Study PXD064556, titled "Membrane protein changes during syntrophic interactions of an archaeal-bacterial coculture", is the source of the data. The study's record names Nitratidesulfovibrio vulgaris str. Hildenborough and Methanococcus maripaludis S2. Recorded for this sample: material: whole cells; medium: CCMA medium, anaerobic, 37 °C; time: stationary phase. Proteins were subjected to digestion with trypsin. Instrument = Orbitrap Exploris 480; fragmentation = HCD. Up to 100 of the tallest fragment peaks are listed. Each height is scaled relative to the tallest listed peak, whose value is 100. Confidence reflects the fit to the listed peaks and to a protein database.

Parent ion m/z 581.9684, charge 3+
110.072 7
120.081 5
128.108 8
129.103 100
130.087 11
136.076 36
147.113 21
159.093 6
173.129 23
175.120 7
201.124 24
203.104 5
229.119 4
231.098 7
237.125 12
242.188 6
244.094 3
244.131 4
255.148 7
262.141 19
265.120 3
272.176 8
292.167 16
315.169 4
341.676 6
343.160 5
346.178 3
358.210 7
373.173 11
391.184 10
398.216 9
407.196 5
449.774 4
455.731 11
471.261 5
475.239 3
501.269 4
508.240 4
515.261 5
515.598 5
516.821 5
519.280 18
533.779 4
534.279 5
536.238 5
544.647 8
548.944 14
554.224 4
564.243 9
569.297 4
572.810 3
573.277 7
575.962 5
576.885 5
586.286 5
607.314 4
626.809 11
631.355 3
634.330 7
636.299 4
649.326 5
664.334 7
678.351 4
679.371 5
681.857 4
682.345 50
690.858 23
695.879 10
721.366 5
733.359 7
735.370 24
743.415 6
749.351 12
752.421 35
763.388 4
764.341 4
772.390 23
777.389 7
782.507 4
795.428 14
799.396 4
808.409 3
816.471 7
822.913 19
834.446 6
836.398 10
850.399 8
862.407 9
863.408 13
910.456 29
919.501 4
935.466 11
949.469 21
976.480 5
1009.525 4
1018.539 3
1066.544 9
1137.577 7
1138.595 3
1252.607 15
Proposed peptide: VTYKDAGVDIYKEDK (0.99)
PTMs: none
Elemental formula: C78H122N18O27
Precursor error: +6.1 ppm
Intensity explained: 69%
Bond coverage: 14 of 14
From protein: Phosphoribosylformylglycinamidine cyclo-ligase (purM, Q6LXU3)
Location: 2-16
Organism: Methanococcus maripaludis
Neutral mass: 1742.883 Da
Residues whose order the peaks leave open: none
Fragment ions: y1-H2O 129.103 | y1-NH3 130.087 | Y immonium 136.076 | y1 147.113 | a2 173.129 | b2 201.124 | internal-DI 229.119 | internal-TY-CO 237.125 | internal-DAG 244.094 | y2-H2O 244.131 | y2 262.141 | internal-TY 265.120 | internal-YK 292.167 | internal-KDA 315.169 | y5^2 341.676 | internal-DAGV 343.160 | b3-H2O 346.178 | y3-H2O 373.173 | y3 391.184 | y6^2 398.216 | internal-YKD 407.196 | y7^2 455.731 | b9^2 475.239 | y4-H2O 501.269 | internal-TYKD 508.240 | y13^3 515.261 | y13^3+i 515.598 | y4 519.280 | y9^2 533.779 | y9^2+i 534.279 | internal-YKED 536.238 | y14^3 548.944 | y10^2 569.297 | p-H2O^3 575.962 | b5 607.314 | y11^2 626.809 | y5-H2O 664.334 | b6 678.351 | y12-H2O^2 681.857 | y5 682.345 | y12^2 690.858 | b7 735.370 | y13-H2O^2 763.388 | y13^2 772.390 | y6 795.428 | b14^2 799.396 | y14^2 822.913 | b8 834.446 | y7 910.456 | b9 949.469 | y8 1009.525 | y9 1066.544 | y10 1137.577 | y11 1252.607